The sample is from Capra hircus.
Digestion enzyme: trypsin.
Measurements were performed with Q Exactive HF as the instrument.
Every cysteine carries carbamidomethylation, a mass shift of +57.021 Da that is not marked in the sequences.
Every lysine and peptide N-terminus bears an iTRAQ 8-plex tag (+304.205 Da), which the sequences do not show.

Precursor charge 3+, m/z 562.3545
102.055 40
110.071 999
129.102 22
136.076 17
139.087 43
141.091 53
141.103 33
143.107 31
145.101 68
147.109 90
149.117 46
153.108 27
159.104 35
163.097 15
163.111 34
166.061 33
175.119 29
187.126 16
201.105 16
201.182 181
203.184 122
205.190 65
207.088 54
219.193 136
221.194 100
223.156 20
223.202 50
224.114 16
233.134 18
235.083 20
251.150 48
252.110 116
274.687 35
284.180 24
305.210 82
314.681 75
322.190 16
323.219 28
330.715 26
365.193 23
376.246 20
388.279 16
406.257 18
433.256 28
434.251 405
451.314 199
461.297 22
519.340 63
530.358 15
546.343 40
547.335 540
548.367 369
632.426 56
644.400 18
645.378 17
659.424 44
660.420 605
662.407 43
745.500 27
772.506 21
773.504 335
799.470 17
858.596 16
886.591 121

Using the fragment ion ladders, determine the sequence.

The precursor m/z of 562.3545 at charge 3+ translates to a neutral mass of 1684.042 Da.

y series, C-terminal residue first, counted from water plus a proton (19.018):
y1 451.314: +432.296 = K(+304.21)
y2 548.367: +97.053 = P
y3 662.407: +114.040 = N
y4 799.470: +137.063 = H
Subtract the last y ion from the whole peptide (MH+): 885.58 = an unassigned stretch

Take a proton (1.007) as the start and read the b series from the N-terminus:
b1 434.251: +433.244 = E with the terminal +304.21
b2 547.335: +113.084 = L/I
b3 660.420: +113.085 = L/I
b4 773.504: +113.084 = L/I
b5 886.591: +113.087 = L/I

The match is EIIILHNPK (calculated mass 1684.050 Da). These steps cannot tell L from I.

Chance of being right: 0.99
Marked peaks:
ion	m/z
y1	451.314
y2	548.367
y2^2	274.687
y3	662.407
y4	799.470
b1	434.251
b2	547.335
b3	660.420
b4	773.504
b5	886.591
y2-18	530.358
y3-18	644.400
y3-17	645.378
a1	406.257
a2	519.340
a3	632.426
a5	858.596
int LH-28	223.156
int HN-28	224.114
int LH	251.150
int HN	252.110
int LHN	365.193
E immonium	102.055
H immonium	110.071
cleaved tag	305.210